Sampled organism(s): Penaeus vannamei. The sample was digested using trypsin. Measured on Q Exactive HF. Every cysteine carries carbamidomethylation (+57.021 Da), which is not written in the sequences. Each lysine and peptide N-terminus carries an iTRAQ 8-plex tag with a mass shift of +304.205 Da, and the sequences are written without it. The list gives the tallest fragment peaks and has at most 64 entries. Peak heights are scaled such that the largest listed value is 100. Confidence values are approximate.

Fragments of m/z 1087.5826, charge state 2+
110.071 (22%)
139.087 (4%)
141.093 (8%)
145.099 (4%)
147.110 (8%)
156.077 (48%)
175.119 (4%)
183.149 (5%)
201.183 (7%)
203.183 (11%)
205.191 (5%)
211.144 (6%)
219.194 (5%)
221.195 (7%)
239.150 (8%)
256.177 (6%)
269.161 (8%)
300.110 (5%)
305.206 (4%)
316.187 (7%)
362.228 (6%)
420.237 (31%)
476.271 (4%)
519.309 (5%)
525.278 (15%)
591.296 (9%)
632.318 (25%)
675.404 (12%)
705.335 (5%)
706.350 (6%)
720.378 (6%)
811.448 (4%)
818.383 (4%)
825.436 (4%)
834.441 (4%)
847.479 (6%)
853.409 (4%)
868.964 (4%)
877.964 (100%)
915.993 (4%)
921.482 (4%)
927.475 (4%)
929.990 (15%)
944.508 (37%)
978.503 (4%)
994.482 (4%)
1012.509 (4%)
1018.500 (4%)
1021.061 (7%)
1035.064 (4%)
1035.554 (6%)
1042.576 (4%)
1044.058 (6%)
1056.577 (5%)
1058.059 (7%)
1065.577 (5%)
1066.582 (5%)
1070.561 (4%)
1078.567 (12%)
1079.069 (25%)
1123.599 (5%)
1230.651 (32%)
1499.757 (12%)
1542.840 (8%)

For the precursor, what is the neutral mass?
2173.151 Da, which is the difference m/z − 1.00728 multiplied by 2.

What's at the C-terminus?
That is serine (S).

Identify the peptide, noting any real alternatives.
DVRPGDIVTVGECRPLS - high

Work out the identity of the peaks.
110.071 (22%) n/a
139.087 (4%) n/a
141.093 (8%) n/a
145.099 (4%) n/a
147.110 (8%) n/a
156.077 (48%) n/a
175.119 (4%) n/a
183.149 (5%) internal PL-CO
201.183 (7%) n/a
203.183 (11%) n/a
205.191 (5%) n/a
211.144 (6%) internal PL
219.194 (5%) n/a
221.195 (7%) n/a
239.150 (8%) n/a
256.177 (6%) internal VR
269.161 (8%) n/a
300.110 (5%) n/a
305.206 (4%) n/a
316.187 (7%) y3
362.228 (6%) n/a
420.237 (31%) b1
476.271 (4%) n/a
519.309 (5%) b2
525.278 (15%) n/a
591.296 (9%) n/a
632.318 (25%) y5
675.404 (12%) b3
705.335 (5%) n/a
706.350 (6%) n/a
720.378 (6%) n/a
811.448 (4%) n/a
818.383 (4%) y7
825.436 (4%) n/a
834.441 (4%) n/a
847.479 (6%) n/a
853.409 (4%) n/a
868.964 (4%) y16-H2O(2+)
877.964 (100%) y16(2+)
915.993 (4%) n/a
921.482 (4%) b14-NH3(2+)
927.475 (4%) b6-NH3
929.990 (15%) b14(2+)
944.508 (37%) b6
978.503 (4%) n/a
994.482 (4%) n/a
1012.509 (4%) n/a
1018.500 (4%) y9
1021.061 (7%) n/a
1035.064 (4%) b16(2+)
1035.554 (6%) n/a
1042.576 (4%) n/a
1044.058 (6%) n/a
1056.577 (5%) n/a
1058.059 (7%) n/a
1065.577 (5%) n/a
1066.582 (5%) n/a
1070.561 (4%) n/a
1078.567 (12%) prec-H2O(2+)
1079.069 (25%) prec-NH3(2+)
1123.599 (5%) n/a
1230.651 (32%) y11
1499.757 (12%) y14
1542.840 (8%) b12